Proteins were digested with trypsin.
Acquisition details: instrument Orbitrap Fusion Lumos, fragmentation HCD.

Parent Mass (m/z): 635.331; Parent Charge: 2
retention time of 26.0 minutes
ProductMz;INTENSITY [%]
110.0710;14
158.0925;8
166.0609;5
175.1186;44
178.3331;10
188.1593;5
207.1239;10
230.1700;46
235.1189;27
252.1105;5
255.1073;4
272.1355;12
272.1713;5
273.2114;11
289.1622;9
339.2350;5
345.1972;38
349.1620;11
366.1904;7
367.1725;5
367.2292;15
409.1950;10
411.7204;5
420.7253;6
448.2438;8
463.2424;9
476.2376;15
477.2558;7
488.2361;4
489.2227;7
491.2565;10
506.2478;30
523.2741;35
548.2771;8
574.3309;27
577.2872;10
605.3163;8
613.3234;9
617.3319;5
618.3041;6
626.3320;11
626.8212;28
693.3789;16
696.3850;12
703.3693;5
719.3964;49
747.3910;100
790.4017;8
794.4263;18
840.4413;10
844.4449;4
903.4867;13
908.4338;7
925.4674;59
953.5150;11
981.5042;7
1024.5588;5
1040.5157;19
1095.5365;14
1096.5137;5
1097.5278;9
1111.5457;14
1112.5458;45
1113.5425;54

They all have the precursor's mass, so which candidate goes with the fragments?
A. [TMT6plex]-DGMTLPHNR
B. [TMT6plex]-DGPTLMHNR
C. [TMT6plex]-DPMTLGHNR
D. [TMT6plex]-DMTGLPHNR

D

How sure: 99%
Explained peaks: [(110.07, "Imm-H"), (158.09, "y1-17"), (175.12, "y1"), (207.12, "internal PH-28"), (230.17, "tag ion"), (235.12, "internal PH"), (252.11, "internal HN"), (272.14, "y2-17"), (289.16, "y2"), (345.20, "b1"), (349.16, "internal PHN"), (409.20, "y3-17"), (448.24, "a2"), (463.24, "y8^2"), (476.24, "b2"), (491.26, "b7^2"), (506.25, "y4-17"), (523.27, "y4"), (548.28, "b8^2"), (577.29, "b3"), (626.33, "precursor-18^2"), (626.82, "precursor-17^2"), (693.38, "y6"), (719.40, "a5"), (747.39, "b5"), (794.43, "y7"), (844.44, "b6"), (908.43, "y8-17"), (925.47, "y8"), (981.50, "b7"), (1095.54, "b8")]
Likely interfering peptide: [TMT6plex]-HITDSGLAAR [z=2] - y6 574.33, b4 696.39, y8 790.40, b6 840.44, y9 903.49, b8 1024.56